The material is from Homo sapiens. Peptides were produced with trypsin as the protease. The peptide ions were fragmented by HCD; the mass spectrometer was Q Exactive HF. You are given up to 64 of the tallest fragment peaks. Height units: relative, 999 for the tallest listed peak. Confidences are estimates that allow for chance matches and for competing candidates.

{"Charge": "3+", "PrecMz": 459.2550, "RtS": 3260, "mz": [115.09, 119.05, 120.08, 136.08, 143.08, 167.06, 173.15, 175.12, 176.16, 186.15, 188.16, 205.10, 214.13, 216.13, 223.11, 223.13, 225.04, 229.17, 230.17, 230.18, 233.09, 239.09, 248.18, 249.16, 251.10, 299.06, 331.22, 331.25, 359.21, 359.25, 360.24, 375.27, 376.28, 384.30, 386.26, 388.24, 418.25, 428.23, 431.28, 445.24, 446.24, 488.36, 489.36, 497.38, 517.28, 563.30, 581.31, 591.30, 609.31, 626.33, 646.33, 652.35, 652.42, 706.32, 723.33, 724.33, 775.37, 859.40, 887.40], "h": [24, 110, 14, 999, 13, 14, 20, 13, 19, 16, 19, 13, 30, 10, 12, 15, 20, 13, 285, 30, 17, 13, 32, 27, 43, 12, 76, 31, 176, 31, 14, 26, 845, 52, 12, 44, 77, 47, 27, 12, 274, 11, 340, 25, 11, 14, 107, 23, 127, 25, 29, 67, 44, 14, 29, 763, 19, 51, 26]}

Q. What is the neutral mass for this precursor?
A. With 1.00728 as the proton mass, (m/z − 1.00728) × 3 = 1374.743 Da.

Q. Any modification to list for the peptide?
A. Yes, the following: a TMT 6/10/11-plex tag on the N-terminus and a TMT 6/10/11-plex tag on K7.

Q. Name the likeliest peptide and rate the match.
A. (+229.16)-ESYDYLK(+229.16) (0.99)

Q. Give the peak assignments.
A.
| m/z | ion |
|---|---|
| 136.08 | Y immonium |
| 376.28 | y1 |
| 724.33 | b4 |
| 489.36 | y2 |
| 230.17 | intact tag |
| 446.24 | b2 |
| 359.21 | b1 |
| 609.31 | b3 |
| 581.31 | a3 |
| 418.25 | a2 |
| 331.22 | a1 |
| 859.40 | a5 |
| 428.23 | b2-18 |
| 652.42 | y3 |
| 251.10 | internal SY |
| 359.25 | y1-17 |
| 887.40 | b5 |
| 591.30 | b3-18 |
| 233.09 | internal SY-18 |
| 706.32 | b4-18 |
| 223.11 | internal SY-28 |

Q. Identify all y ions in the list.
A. y1, y2 and y3.

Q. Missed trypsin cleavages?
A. None were missed.

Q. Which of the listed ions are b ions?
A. b1, b2, b3, b4 and b5.